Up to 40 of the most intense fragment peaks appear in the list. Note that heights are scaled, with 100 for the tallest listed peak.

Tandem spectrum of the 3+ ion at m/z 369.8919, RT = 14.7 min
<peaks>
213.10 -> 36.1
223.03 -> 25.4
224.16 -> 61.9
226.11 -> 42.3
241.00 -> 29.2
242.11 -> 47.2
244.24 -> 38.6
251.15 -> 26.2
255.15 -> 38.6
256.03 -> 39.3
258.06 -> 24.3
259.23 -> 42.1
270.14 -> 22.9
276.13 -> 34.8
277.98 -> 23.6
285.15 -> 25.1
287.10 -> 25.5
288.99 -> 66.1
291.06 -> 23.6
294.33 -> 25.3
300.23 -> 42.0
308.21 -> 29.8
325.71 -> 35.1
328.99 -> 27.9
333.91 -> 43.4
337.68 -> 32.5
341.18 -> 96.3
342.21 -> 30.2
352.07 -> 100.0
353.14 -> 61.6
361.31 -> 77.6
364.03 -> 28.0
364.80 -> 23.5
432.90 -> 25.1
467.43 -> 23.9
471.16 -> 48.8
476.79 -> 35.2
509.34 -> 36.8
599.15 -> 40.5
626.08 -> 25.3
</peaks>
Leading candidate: RKADKPAPPK - 99%
Elemental formula: C49H86N16O13; Monoisotopic mass: 1106.6560 Da; Intensity explained: 29%; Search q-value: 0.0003; Source protein: Spore coat protein O (cotO, O31622); Organism: Bacillus subtilis; Precursor neutral mass: 1106.654 Da; Order not shown by the fragments: R1-K2, A3-D4, P6-A7, P9-K10
Explained peaks:
<peaks>
213.10 -> 36.1 <?>
223.03 -> 25.4 <?>
224.16 -> 61.9 <?>
226.11 -> 42.3 <y2-H2O>
241.00 -> 29.2 <?>
242.11 -> 47.2 <?>
244.24 -> 38.6 <y2>
251.15 -> 26.2 <?>
255.15 -> 38.6 <y5^2+>
256.03 -> 39.3 <?>
258.06 -> 24.3 <?>
259.23 -> 42.1 <?>
270.14 -> 22.9 <?>
276.13 -> 34.8 <?>
277.98 -> 23.6 <?>
285.15 -> 25.1 <b2>
287.10 -> 25.5 <?>
288.99 -> 66.1 <?>
291.06 -> 23.6 <?>
294.33 -> 25.3 <?>
300.23 -> 42.0 <b5^2+>
308.21 -> 29.8 <?>
325.71 -> 35.1 <?>
328.99 -> 27.9 <?>
333.91 -> 43.4 <?>
337.68 -> 32.5 <?>
341.18 -> 96.3 <y3>
342.21 -> 30.2 <?>
352.07 -> 100.0 <?>
353.14 -> 61.6 <?>
361.31 -> 77.6 <?>
364.03 -> 28.0 <parent-H2O^3+>
364.80 -> 23.5 <?>
432.90 -> 25.1 <b8^2+>
467.43 -> 23.9 <y9-H2O^2+>
471.16 -> 48.8 <b4>
476.79 -> 35.2 <?>
509.34 -> 36.8 <y5>
599.15 -> 40.5 <?>
626.08 -> 25.3 <?>
</peaks>

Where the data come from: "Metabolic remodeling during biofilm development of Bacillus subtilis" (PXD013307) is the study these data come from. The sample material stems from Bacillus subtilis subsp. subtilis NCIB 3610 = ATCC 6051 = DSM 10. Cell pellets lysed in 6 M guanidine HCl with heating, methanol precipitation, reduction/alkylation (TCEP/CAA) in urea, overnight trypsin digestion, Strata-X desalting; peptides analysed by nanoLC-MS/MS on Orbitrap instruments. Proteins were subjected to digestion with trypsin. Spectra were acquired by HCD fragmentation. Low-resolution MS/MS; allow 0.5 m/z on fragment masses.